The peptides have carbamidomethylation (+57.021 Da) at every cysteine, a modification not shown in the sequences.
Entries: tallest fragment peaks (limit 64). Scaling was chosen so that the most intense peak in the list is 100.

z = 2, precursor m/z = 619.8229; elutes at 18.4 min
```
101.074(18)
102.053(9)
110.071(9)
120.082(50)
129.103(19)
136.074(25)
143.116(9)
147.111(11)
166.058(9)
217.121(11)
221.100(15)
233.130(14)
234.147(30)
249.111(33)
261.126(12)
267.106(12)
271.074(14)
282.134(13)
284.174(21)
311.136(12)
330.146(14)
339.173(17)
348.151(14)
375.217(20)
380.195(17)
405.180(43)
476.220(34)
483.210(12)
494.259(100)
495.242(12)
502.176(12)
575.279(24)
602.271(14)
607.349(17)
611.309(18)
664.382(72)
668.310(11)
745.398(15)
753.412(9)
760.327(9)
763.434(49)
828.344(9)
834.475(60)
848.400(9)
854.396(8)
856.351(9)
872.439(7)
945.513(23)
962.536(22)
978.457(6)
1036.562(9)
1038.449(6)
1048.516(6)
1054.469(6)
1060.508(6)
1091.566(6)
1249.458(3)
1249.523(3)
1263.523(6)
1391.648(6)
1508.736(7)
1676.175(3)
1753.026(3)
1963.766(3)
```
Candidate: FEQAVGLPYSK
Match probability: 0.99
PTMs: none
Elemental formula: C58H87N13O17
Calculated mass: 1237.6343 Da
Bond coverage: 9 of 10
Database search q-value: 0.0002
Fragment ions: 120.082 [imm(F)] | 129.103 [y(1)-H2O] | 136.074 [imm(Y)] | 147.111 [y(1)] | 217.121 [y(2)-NH3] | 233.130 [internal-PY-CO] | 234.147 [y(2)] | 261.126 [internal-PY] | 405.180 [b(3)] | 476.220 [b(4)] | 494.259 [y(4)] | 575.279 [b(5)] | 607.349 [y(5)] | 611.309 [prec-NH3++] | 745.398 [b(7)] | 763.434 [y(7)] | 834.475 [y(8)] | 945.513 [y(9)-NH3] | 962.536 [y(9)] | 1091.566 [y(10)]

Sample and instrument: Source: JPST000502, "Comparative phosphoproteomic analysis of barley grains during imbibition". The sample: organism: Hordeum vulgare; strain: Golden Promise; material: embryo; extract: phosphopeptide enrichment (HAMMOC, titania). Proteins were proteolysed with trypsin. The measurements were made on TripleTOF 5600.